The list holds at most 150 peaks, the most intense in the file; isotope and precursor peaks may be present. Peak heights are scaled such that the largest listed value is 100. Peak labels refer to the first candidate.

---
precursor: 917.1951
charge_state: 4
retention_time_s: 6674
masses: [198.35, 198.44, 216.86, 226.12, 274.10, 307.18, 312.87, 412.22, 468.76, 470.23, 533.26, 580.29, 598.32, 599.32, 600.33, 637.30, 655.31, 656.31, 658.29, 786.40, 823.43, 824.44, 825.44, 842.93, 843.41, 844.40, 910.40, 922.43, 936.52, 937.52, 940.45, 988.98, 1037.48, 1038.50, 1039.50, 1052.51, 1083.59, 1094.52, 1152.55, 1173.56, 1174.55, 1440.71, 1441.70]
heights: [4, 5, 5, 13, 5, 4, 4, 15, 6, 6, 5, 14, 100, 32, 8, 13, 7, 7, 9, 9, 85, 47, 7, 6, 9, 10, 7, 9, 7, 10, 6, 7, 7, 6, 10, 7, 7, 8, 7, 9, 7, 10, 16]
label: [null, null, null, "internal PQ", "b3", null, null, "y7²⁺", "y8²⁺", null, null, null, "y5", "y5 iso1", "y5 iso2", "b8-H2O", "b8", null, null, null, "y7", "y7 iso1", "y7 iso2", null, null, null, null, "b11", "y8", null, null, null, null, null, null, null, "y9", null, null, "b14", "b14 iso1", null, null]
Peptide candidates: {"TGDAGPVGPP[Oxidation]GPPGPPGPP[Oxidation]GPPSGGFDFSFLPQPPQEK": "less likely, 15%", "TGDAGPVGPP[Oxidation]GPPGPP[Oxidation]GPPGPPSGGFDFSFLPQPPQEK": "less likely, 15%"}
Observed mass: 3664.751 Da

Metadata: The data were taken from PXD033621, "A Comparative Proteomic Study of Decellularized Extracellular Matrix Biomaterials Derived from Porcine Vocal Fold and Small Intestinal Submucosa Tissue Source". The sample was sourced from Sus scrofa. Sample details: material: vocal fold; treatment: decellularized. Digestion of the proteins employed trypsin. The instrument in this experiment was Orbitrap Fusion.